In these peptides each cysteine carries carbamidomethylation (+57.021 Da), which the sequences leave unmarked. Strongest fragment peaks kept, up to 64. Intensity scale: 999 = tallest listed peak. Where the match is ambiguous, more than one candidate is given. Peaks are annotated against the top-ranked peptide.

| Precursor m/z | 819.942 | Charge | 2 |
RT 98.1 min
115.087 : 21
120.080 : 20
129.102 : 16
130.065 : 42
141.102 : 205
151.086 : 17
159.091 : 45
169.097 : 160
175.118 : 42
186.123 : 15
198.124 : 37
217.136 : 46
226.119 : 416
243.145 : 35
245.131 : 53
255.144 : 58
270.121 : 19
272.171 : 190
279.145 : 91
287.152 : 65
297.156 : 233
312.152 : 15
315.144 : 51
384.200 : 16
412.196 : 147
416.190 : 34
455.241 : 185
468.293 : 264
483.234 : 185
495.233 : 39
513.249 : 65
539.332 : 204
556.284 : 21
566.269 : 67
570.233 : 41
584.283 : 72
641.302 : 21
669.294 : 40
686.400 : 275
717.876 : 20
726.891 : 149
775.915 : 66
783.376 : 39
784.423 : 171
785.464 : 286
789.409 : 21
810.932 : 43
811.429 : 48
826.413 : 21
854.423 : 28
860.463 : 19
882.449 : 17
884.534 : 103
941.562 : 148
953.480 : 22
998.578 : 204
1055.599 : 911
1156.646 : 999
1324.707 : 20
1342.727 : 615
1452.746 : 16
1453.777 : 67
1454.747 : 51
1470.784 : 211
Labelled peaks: 1156.646: y12; 1055.599: y11; 1342.727: y13; 226.119: PQ internal; 785.464: y7; 686.400: y6; 468.293: y4; 297.156: b3; 1470.784: y14; 141.102: a2; 998.578: y10; 539.332: y5; 272.171: y2; 483.234: b4; 455.241: a4; 784.423: y15++; 169.097: b2; 726.891: y14-H2O++; 941.562: y9; 412.196: PQW internal; 884.534: y8; 279.145: b3-H2O; 584.283: b5; 566.269: b5-H2O; 775.915: y15-NH3++; 287.152: QW-CO internal; 255.144: y2-NH3; 315.144: QW internal; 811.429: p-NH3++; 159.091: Imm-W; 810.932: p-H2O++; 175.118: y1; 198.124: PQ-CO internal; 416.190: QWT internal; 854.423: b9; 953.480: b10; 641.302: b6; 556.284: a5; 1324.707: y13-H2O; 120.080: Imm-F; 151.086: b2-H2O
First choice: APQWTGGGVVFAPVPR
Est. probability: 99%
Modifications: none | Formula: C77H115N21O19 | Calculated mass: 1637.8678 Da | Bonds covered: 14 of 15 | Stretches of unproven order: P13-V14

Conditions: Proteolysis: trypsin.